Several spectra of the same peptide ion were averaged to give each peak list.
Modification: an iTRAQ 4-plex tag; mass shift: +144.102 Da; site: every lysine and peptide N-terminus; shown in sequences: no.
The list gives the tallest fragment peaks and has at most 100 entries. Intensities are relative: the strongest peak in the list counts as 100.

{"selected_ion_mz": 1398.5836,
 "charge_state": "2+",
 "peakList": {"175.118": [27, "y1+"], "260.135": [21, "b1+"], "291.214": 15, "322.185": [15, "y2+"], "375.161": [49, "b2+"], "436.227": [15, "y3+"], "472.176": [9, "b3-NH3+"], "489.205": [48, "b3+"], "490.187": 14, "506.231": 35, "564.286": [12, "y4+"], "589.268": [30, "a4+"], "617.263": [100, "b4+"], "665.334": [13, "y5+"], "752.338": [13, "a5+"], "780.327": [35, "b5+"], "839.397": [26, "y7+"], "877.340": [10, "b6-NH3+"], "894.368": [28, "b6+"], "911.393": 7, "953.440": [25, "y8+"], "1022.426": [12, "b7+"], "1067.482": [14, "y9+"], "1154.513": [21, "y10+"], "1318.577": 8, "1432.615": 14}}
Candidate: DDNQYNQNNDNYSNNSSTQNFR [99%]
Mods: only the fixed ones
Molecular formula: C109[13C]3H162N37[15N]O47
Calculated mass: 2795.1526 Da
Intensity explained: 85%
Backbone bonds with an ion: 16 of 21

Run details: The sample was taken from Plasmodium falciparum. Tandem mass spectra were obtained by HCD.